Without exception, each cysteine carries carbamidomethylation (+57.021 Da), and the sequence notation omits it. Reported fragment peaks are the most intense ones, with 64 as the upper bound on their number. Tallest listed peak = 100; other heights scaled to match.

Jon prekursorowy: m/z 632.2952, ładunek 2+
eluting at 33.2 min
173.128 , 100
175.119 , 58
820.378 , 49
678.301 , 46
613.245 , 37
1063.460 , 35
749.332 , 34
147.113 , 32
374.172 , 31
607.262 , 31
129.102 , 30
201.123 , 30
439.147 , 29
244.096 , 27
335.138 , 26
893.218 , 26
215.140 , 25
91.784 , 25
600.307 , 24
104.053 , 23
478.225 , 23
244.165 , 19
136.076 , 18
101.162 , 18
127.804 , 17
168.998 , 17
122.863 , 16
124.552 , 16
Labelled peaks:
  173.128 a2
  175.119 y1
  201.123 b2
  374.172 y3-17
  478.225 y4
  607.262 y5
  678.301 y6
  749.332 y7
  820.378 y8
  1063.460 y11
Call: SLDGAAAAESTDR
How sure: high
Mods: none | Order not shown by the fragments: S1-L2, D3-A5, S10-D12

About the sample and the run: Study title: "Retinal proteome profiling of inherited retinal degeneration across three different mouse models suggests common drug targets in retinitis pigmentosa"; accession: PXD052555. The specimen is from Mus musculus. Conditions of this sample: material: retina; genotype: Pde6b rd10 homozygous; health: retinitis pigmentosa model; time: postnatal day 38; setting: dark rearing to postnatal day 28, then cyclic light rearing for 9 days; sex: male. Digestion of the proteins employed trypsin. MS/MS on Q Exactive, fragmentation by HCD.